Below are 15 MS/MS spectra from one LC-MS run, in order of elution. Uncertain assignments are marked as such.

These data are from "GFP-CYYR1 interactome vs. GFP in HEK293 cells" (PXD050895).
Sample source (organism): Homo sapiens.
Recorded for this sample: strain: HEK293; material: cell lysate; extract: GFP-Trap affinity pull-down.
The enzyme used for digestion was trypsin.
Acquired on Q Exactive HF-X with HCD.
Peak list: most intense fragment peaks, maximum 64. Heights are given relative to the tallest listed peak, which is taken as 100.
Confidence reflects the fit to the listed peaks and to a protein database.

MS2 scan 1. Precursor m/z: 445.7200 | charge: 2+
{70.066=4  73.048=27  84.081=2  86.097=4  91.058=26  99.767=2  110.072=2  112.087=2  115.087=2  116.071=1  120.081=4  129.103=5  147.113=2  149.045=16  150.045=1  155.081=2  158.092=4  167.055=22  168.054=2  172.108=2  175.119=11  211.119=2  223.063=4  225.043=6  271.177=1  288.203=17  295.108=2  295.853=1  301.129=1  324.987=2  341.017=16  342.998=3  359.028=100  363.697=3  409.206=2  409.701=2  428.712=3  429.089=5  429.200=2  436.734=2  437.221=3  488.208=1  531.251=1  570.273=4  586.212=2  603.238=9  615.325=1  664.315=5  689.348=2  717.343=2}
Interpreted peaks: immonium L/I at 86.097; immonium R-NH3 at 112.087; y1-NH3 at 158.092; y1 at 175.119; y2-NH3 at 271.177; y2 at 288.203; b4 at 488.208; b5-NH3 at 586.212; b5 at 603.238
Peptide candidates:
1. RSEDDLR	50%
2. SERDDLR	35%
Neutral mass: 889.425 Da

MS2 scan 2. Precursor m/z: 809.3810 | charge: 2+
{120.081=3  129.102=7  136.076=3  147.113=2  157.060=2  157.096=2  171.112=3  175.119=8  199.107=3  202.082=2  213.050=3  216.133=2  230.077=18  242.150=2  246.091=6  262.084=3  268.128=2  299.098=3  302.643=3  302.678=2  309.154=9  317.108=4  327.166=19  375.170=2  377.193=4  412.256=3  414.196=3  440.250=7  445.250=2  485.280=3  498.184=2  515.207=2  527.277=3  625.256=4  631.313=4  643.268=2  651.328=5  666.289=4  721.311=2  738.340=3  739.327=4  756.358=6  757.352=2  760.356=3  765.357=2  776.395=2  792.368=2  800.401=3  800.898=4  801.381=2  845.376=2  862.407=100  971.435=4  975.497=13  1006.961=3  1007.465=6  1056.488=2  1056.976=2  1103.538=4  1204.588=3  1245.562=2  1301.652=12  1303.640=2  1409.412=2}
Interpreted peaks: int(PT-CO) at 171.112; y1 at 175.119; int(PT) at 199.107; a2 at 202.082; b2-NH3 at 213.050; b2 at 230.077; int(QI) at 242.150; b3-H2O at 299.098; int(PTQ-H2O) at 309.154; b3 at 317.108; int(PTQ) at 327.166; y3 at 377.193; int(SPTQ) at 414.196; int(PTQI) at 440.250; b5-NH3 at 498.184; b5 at 515.207; b6-H2O at 625.256; b6 at 643.268; y12(2+) at 651.328; y6 at 666.289; b7-H2O at 738.340; b7-NH3 at 739.327; b7 at 756.358; y7 at 765.357; y8-NH3 at 845.376; y8 at 862.407; y9 at 975.497; y10 at 1103.538; y11 at 1204.588; y12 at 1301.652
Peptide candidates:
1. NDSPTQIPVSSDVCR	99%
Mass error: +0.6 ppm
Neutral mass: 1616.747 Da
Order not shown by the fragments: N1-D2, S10-D12, V13-C14

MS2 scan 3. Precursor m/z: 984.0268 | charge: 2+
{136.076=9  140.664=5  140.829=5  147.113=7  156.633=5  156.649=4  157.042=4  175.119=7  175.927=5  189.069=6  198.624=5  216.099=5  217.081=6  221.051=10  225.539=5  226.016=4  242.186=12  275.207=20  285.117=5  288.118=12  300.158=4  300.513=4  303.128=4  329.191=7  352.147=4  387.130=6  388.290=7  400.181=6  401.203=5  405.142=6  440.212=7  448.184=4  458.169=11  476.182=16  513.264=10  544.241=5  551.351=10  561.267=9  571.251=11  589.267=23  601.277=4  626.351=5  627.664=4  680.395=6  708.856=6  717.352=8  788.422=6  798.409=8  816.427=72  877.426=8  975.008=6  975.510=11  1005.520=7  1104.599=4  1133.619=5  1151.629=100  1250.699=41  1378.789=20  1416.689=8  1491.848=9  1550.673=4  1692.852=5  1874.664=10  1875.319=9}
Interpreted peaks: immonium Y at 136.076; y1 at 147.113; b2 at 189.069; int(SE) at 217.081; int(LK) at 242.186; y2 at 275.207; int(SEA) at 288.118; b4-H2O at 387.130; y3 at 388.290; int(SEAL) at 401.203; b4 at 405.142; a5 at 448.184; b5-H2O at 458.169; b5 at 476.182; y4 at 551.351; a6 at 561.267; b6-H2O at 571.251; b6 at 589.267; y5 at 680.395; b14(2+) at 708.856; b7 at 717.352; b8-H2O at 798.409; b8 at 816.427; precursor-H2O(2+) at 975.008; precursor-NH3(2+) at 975.510; y10-H2O at 1133.619; y10 at 1151.629; y11 at 1250.699; y12 at 1378.789; b14 at 1416.689; b16 at 1692.852
Peptide candidates:
1. GMSEALKVPSSTVEYLKK	99%
Mass error: -2.8 ppm
Neutral mass: 1966.039 Da
Order not shown by the fragments: G1-M2, S3-E4, P9-V13

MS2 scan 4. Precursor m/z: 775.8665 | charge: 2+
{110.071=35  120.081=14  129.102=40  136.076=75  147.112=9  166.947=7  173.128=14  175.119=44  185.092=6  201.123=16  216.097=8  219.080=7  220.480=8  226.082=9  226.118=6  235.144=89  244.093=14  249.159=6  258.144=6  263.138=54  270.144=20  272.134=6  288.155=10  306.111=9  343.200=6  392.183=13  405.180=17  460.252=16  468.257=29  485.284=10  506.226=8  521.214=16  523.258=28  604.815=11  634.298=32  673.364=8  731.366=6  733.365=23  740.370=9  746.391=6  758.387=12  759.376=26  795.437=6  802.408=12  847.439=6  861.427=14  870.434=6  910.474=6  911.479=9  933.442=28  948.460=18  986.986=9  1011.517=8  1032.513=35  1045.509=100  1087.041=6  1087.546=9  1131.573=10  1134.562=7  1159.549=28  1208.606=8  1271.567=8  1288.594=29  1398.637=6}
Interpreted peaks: immonium Y at 136.076; y1 at 175.119; int(PS) at 185.092; int(SQ) at 216.097; int(EN-H2O) at 226.082; a2 at 235.144; int(EN) at 244.093; b2 at 263.138; b3 at 392.183; b4 at 506.226; y4 at 521.214; y9(2+) at 523.258; y5 at 634.298; y6 at 733.365; y7 at 861.427; y8 at 948.460; y9 at 1045.509; y10 at 1159.549; y11-NH3 at 1271.567; y11 at 1288.594
Peptide candidates:
1. YVENPSQVLNCER	99%
Mass error: -0.7 ppm
Neutral mass: 1549.718 Da
Order not shown by the fragments: Y1-V2, N10-E12
Another precursor seems to contribute: ISSMVVMENVGQQK, charge 2, m/z 775.39; its peaks: y1 at 147.112; b2 at 201.123; b3 at 288.155; y4 at 460.252; y6 at 673.364; y7 at 802.408; y8 at 933.442; y9 at 1032.513

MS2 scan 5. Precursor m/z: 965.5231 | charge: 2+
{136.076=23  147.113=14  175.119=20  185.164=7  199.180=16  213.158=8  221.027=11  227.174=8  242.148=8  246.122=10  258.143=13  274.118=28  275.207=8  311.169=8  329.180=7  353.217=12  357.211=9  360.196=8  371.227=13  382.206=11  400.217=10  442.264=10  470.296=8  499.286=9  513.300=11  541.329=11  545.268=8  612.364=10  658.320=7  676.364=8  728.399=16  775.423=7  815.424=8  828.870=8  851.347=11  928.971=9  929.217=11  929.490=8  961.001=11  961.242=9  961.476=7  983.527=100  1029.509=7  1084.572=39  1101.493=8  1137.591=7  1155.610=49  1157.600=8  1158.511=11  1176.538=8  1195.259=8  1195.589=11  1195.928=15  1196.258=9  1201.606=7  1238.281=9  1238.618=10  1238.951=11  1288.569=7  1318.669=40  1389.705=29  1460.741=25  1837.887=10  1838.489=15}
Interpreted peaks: immonium Y at 136.076; y1 at 175.119; a2 at 185.164; b2 at 213.158; int(AVA) at 242.148; int(SAV) at 258.143; int(SAVA) at 329.180; b4-H2O at 353.217; y3 at 360.196; b4 at 371.227; b5 at 470.296; b6 at 541.329; b7 at 612.364; y7 at 728.399; b8 at 775.423; y8 at 815.424; b10-H2O at 929.490; y10 at 983.527; y11 at 1084.572; y12-H2O at 1137.591; y12 at 1155.610; y13 at 1318.669; y14 at 1389.705; y15 at 1460.741
Peptide candidates:
1. VLSAVAAYATPASPASLGQR	99%
Mass error: -0.2 ppm
Neutral mass: 1929.032 Da
Order not shown by the fragments: V1-L2, S3-A4, P11-A12, P14-L17, G18-Q19

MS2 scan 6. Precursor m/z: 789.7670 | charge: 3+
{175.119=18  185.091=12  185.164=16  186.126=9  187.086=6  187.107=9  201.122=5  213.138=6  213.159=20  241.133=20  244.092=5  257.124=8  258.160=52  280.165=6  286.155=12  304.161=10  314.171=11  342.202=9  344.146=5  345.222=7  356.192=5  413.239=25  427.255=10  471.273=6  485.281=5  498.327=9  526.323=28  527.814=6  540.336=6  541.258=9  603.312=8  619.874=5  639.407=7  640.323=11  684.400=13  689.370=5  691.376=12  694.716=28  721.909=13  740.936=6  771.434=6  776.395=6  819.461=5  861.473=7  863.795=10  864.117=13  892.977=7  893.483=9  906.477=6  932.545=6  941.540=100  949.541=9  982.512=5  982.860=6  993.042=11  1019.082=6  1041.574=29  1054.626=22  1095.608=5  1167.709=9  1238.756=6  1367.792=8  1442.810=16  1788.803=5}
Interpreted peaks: a2 at 258.160; b2 at 286.155; int(PSLNE) at 541.258; int(PSLNEV) at 640.323; y6 at 691.376; y18(3+) at 694.716; y12(2+) at 721.909; y13(2+) at 771.434; y7 at 819.461; y15(2+) at 892.977; y15(2+) isotope at 893.483; y8 at 932.545; y16(2+) at 949.541; y17(2+) at 993.042; y18(2+) at 1041.574; y9 at 1095.608; y12 at 1442.810
Peptide candidates:
1. WVPSLNEVPLHYLKPNSFVK	99%
Mass error: +0.2 ppm
Neutral mass: 2366.279 Da
Order not shown by the fragments: W1-V2, N6-E7, P9-H11, P15-K20
Another precursor seems to contribute: VLEALLPLKGLEER, charge 2, m/z 790.47; its peaks: y1 at 175.119; b2 at 213.159; y2 at 304.161; b3 at 342.202; b4 at 413.239; b5 at 526.323; b6 at 639.407; y8 at 941.540; y9 at 1054.626; y10 at 1167.709; y12 at 1367.792

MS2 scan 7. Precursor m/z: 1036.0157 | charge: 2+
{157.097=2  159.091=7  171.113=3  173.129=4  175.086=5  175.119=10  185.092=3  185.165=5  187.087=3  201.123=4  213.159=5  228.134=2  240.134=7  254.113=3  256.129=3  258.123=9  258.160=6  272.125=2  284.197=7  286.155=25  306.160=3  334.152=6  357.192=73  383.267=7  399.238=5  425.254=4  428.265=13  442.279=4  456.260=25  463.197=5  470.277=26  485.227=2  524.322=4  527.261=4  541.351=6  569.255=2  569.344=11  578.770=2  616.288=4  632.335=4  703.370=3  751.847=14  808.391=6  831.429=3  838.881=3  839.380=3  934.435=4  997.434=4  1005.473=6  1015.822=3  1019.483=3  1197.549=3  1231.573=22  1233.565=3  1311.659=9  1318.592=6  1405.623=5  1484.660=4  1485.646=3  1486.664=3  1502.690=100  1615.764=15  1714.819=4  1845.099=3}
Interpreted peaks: int(PS-CO) at 157.097; immonium W at 159.091; int(AV) at 171.113; int(SL-CO) at 173.129; y1 at 175.119; int(PS) at 185.092; int(VL-CO) at 185.165; int(SL) at 201.123; int(VL) at 213.159; int(PSS-H2O) at 254.113; int(WA) at 258.123; a2 at 258.160; int(PSS) at 272.125; int(AVL) at 284.197; b2 at 286.155; b3 at 357.192; a4 at 428.265; b4 at 456.260; int(WAVL) at 470.277; a5 at 541.351; int(PSSPEA) at 569.255; b5 at 569.344; y12(2+) at 616.288; y5 at 632.335; y6 at 703.370; y15(2+) at 751.847; y16(2+) at 808.391; y8 at 831.429; y9 at 934.435; y10 at 1005.473; y12 at 1231.573; y13 at 1318.592; y14 at 1405.623; y15-H2O at 1484.660; y15-NH3 at 1485.646; y15 at 1502.690; y16 at 1615.764
Peptide candidates:
1. VWAVLPSSPEACGAASLQER	99%
Mass error: -1.7 ppm
Neutral mass: 2070.017 Da
Order not shown by the fragments: V1-W2, P9-E10, G13-A14, S16-E19

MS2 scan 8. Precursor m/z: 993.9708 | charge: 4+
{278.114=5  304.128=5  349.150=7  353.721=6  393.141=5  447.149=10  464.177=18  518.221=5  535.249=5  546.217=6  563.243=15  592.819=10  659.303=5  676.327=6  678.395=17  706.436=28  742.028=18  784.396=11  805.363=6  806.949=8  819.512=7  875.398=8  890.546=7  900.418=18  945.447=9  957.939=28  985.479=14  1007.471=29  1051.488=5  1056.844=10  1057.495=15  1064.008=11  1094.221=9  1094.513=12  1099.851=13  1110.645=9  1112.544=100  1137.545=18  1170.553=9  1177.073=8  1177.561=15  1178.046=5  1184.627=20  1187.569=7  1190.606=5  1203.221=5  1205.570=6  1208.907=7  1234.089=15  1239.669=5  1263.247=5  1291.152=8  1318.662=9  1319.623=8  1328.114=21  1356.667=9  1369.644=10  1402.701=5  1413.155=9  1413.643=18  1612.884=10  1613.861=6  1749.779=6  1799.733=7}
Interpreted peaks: int(NY) at 278.114; b3 at 349.150; int(NYD) at 393.141; b4-NH3 at 447.149; b4 at 464.177; a5 at 535.249; b5-NH3 at 546.217; b5 at 563.243; b6-NH3 at 659.303; b6 at 676.327; y5 at 678.395; y19(3+) at 742.028; y13(2+) at 784.396; b7 at 805.363; b16(2+) at 875.398; y15(2+) at 900.418; y16(2+) at 957.939; y17(2+) at 1007.471; y28(3+) at 1056.844; y18(2+) at 1064.008; y29(3+) at 1099.851; y19(2+) at 1112.544; y30(3+) at 1137.545; y31(3+) at 1170.553; y20(2+) at 1177.073; b11-H2O at 1187.569; b11 at 1205.570; y32(3+) at 1208.907; y21(2+) at 1234.089; y33(3+) at 1263.247; b12 at 1318.662; y23-NH3(2+) at 1319.623; y23(2+) at 1328.114; y25(2+) at 1413.155; b16 at 1749.779
Peptide candidates:
1. ANYDVLESQKGIGMNEPLVDCEGYPRSDVDLYQVR	99%
Mass error: -3.2 ppm
Neutral mass: 3971.854 Da
Order not shown by the fragments: A1-N2, S8-K10, G13-M14, C21-E22, G23-D30, L31-R35

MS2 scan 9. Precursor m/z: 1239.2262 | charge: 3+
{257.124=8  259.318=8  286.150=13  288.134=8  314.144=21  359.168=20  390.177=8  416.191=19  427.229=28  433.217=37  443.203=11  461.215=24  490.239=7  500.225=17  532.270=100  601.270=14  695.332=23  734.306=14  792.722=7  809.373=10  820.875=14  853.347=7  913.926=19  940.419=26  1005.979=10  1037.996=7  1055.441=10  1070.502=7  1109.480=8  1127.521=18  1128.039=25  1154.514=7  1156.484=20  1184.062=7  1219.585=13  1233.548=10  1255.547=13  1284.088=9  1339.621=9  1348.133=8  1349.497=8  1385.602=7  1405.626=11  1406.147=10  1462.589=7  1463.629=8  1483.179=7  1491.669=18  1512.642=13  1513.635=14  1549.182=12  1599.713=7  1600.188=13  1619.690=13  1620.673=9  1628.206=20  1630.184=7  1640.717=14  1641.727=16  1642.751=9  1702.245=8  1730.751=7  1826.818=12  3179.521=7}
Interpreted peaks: b4 at 257.124; a5 at 286.150; b5 at 314.144; int(PSNK) at 427.229; a6 at 433.217; b6-H2O at 443.203; b6 at 461.215; b7-H2O at 500.225; y5 at 532.270; b8-H2O at 601.270; y6 at 695.332; b9 at 734.306; y7 at 809.373; y14(2+) at 820.875; y16(2+) at 913.926; y8 at 940.419; y18(2+) at 1005.979; y9 at 1055.441; y19(2+) at 1070.502; y20(2+) at 1127.521; y10 at 1156.484; y21(2+) at 1184.062; y22(2+) at 1219.585; precursor-NH3(3+) at 1233.548; y11 at 1255.547; y23(2+) at 1284.088; y24-NH3(2+) at 1339.621; y24(2+) at 1348.133; b15 at 1349.497; y25(2+) at 1405.626; b16 at 1462.589; y27-NH3(2+) at 1483.179; y27(2+) at 1491.669; y13 at 1512.642; y13 isotope at 1513.635; y28(2+) at 1549.182; y29(2+) at 1599.713; y30-NH3(2+) at 1619.690; y30(2+) at 1628.206; y14 at 1640.717; y14 isotope at 1641.727; y16 at 1826.818
Peptide candidates:
1. AGGAGFGTDGDDQEAINEAISVKQEVTDMNYPSNKS	99%
Mass error: -0.6 ppm
Neutral mass: 3714.657 Da
Order not shown by the fragments: A1-A4, G10-D11, A19-I20, S21-V22, Q24-E25, P32-S36

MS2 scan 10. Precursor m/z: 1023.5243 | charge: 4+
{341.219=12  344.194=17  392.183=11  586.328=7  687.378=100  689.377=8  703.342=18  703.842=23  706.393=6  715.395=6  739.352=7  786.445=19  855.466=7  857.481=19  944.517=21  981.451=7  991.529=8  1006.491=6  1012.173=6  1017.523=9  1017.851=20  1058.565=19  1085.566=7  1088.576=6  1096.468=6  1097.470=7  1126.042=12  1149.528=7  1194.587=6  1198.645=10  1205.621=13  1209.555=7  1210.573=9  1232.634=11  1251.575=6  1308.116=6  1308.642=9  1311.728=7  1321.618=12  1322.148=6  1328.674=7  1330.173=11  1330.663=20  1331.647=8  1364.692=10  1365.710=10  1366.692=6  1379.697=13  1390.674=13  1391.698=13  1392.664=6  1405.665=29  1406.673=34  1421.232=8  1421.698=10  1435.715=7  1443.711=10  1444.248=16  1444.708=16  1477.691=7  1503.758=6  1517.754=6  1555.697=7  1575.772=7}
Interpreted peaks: y6(2+) at 344.194; y6 at 687.378; y7 at 786.445; b16(2+) at 855.466; y8 at 857.481; y9 at 944.517; y18(2+) at 1017.523; y10 at 1058.565; b10 at 1085.566; y20-NH3(2+) at 1126.042; b11 at 1198.645; y11 at 1205.621; b12 at 1311.728; b24(2+) at 1330.173; b24(2+) isotope at 1330.663; b25(2+) at 1379.697; y25(2+) at 1390.674; b26(2+) at 1443.711; y27(2+) at 1503.758
Peptide candidates:
1. LSEQGLKEVTLLGQNVNSFRDNSEVQFNSAVPTNLSR	90%
Mass error: -0.9 ppm
Neutral mass: 4090.068 Da
Order not shown by the fragments: L1-T10, G13-V16, N17-F19, R20-E24, P32-R37

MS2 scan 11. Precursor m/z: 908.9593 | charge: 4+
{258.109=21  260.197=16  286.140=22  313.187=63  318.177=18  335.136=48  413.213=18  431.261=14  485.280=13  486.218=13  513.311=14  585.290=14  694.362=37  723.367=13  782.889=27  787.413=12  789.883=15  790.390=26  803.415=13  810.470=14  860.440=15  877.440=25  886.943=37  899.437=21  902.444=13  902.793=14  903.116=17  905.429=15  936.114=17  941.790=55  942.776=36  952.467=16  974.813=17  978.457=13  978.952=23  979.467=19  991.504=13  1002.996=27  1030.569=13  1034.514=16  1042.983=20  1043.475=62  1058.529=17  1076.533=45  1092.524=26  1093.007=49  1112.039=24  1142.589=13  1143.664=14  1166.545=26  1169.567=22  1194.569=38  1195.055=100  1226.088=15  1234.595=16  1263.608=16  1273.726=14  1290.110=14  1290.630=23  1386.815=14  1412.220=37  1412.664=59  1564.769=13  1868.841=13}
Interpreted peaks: int(EGV) at 286.140; b3 at 313.187; b8 at 810.470; y14(2+) at 886.943; y24(3+) at 941.790; y15(2+) at 952.467; y25(3+) at 974.813; y16(2+) at 1002.996; y17(2+) at 1076.533; y18(2+) at 1112.039; y20(2+) at 1226.088; y22(2+) at 1290.110
Peptide candidates:
1. LAQIEGVVPFGANNAFTMPLHMTFWGKEENRK	90%
Mass error: +0.4 ppm
Neutral mass: 3631.808 Da
Order not shown by the fragments: L1-Q3, I4-V7, P9-F10, G11-A12, P19-K32

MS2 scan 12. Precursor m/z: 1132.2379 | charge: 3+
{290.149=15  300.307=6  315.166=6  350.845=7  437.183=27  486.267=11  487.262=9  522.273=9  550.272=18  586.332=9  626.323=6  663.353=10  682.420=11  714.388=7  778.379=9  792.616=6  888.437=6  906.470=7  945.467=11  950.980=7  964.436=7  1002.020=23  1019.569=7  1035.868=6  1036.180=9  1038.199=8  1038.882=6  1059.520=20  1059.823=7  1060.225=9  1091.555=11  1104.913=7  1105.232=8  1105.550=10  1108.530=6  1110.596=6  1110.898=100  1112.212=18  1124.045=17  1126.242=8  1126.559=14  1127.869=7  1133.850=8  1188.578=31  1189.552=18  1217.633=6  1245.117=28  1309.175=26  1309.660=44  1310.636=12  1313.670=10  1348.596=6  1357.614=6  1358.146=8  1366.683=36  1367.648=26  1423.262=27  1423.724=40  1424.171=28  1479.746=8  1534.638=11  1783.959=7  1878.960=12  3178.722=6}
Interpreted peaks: b3 at 290.149; int(INS) at 315.166; b4 at 437.183; b5-CH4SO at 486.267; a5 at 522.273; b5 at 550.272; b6 at 663.353; y6 at 682.420; b7 at 778.379; b16-H2O(2+) at 888.437; b8 at 906.470; y18(2+) at 945.467; y19(2+) at 1002.020; b9 at 1019.569; y20(2+) at 1059.520; precursor-CH4SO(3+) at 1110.898; y21(2+) at 1124.045; precursor-H2O(3+) at 1126.242; precursor-NH3(3+) at 1126.559; y22(2+) at 1188.578; y23(2+) at 1245.117; y24(2+) at 1309.175; y25-NH3(2+) at 1358.146; y25(2+) at 1366.683; y27(2+) at 1479.746
Peptide candidates:
1. AFAM[+15.9949]IIDKLEEDINSSMTNSTAASRPPVTLR	90%
Mass error: +0.3 ppm
Neutral mass: 3393.692 Da
Order not shown by the fragments: A1-A3, N14-R25, P26-R31

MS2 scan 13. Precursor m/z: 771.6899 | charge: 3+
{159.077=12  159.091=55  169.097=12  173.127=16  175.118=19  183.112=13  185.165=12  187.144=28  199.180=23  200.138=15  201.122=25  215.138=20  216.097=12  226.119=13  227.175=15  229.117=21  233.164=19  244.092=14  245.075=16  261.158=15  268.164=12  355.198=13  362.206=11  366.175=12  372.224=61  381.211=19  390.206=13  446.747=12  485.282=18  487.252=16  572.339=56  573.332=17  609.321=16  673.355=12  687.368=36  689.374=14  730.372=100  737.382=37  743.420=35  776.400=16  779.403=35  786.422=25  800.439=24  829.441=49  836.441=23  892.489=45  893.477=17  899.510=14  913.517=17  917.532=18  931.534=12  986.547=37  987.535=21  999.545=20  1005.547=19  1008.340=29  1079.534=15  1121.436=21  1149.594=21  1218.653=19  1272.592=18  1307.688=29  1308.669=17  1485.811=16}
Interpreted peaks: y3 at 381.211; y5 at 609.321; y6 at 737.382; y7 at 836.441; y9 at 1079.534; b9 at 1121.436
Peptide candidates:
1. [-17.0265]-QYDEEKCELLDQVQDLSFK	90%
Mass error: -1.7 ppm
Neutral mass: 2312.048 Da
Order not shown by the fragments: Q1-L9, D11-Q12, D15-L16, S17-K19
Another precursor seems to contribute: DIHTLAQLISAYSLVDPEKAK, charge 3, m/z 771.42; its peaks: b2 at 229.117; b3 at 366.175; y5 at 572.339; y6 at 687.368; b7 at 779.403; b8 at 892.489; y8 at 899.510; y9 at 986.547

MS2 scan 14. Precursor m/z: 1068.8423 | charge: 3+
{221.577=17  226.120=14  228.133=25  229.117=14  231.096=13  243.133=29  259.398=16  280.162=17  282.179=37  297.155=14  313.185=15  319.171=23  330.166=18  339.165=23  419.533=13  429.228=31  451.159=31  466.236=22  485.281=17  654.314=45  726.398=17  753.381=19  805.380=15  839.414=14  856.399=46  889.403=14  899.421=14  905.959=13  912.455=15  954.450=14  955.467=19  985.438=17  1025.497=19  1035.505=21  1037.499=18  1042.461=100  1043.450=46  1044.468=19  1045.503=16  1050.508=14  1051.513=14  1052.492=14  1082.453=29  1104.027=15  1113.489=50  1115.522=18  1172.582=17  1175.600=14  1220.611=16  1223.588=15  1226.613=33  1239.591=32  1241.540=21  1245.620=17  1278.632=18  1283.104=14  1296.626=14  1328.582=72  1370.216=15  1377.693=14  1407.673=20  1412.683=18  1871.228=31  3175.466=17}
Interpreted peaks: b3-H2O at 282.179; y3 at 319.171; int(SLE) at 330.166; b4 at 429.228; y4 at 466.236; y6 at 654.314; b7 at 726.398; y7 at 753.381; b8-H2O at 839.414; y8 at 856.399; y9 at 985.438; y10 at 1042.461; y11 at 1113.489; y12 at 1241.540; y24(2+) at 1296.626; y13 at 1328.582
Peptide candidates:
1. VSLEPSIMYNVTELNSVSQAGECVSTFGSR	90%
Mass error: -2.0 ppm
Neutral mass: 3203.505 Da
Order not shown by the fragments: V1-E4, P5-S6, M8-V17, S25-T26, G28-R30

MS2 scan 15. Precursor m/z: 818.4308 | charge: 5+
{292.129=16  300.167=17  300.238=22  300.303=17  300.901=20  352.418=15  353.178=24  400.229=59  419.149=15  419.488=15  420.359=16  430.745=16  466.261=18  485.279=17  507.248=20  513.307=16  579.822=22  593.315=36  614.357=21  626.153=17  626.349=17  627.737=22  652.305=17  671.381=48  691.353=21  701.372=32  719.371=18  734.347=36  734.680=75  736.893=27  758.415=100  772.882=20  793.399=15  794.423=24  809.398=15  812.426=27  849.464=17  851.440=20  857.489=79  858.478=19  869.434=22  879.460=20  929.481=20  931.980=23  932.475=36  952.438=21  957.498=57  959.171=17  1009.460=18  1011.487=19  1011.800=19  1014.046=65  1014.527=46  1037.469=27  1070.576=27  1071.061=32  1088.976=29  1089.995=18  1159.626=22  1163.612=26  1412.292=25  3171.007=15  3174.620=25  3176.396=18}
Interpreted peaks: y3 at 400.229; b8(2+) at 430.745; b9(2+) at 466.261; y4 at 513.307; b11(2+) at 579.822; b5 at 593.315; y5 at 614.357; y6 at 671.381; b13(2+) at 701.372; b14(2+) at 736.893; y7 at 758.415; y8 at 857.489; b17(2+) at 879.460; b19(2+) at 957.498; b20(2+) at 1014.046; b21(2+) at 1070.576
Peptide candidates:
1. RHEGLPGLAVQWGAIGDVGILVETMSTNDTIVSGTLPQR	90%
Mass error: +0.4 ppm
Neutral mass: 4087.118 Da
Order not shown by the fragments: R1-L5, P6-L8, V10-Q11, W12-G13, I15-D17, V18-G19, V22-I31, P37-R39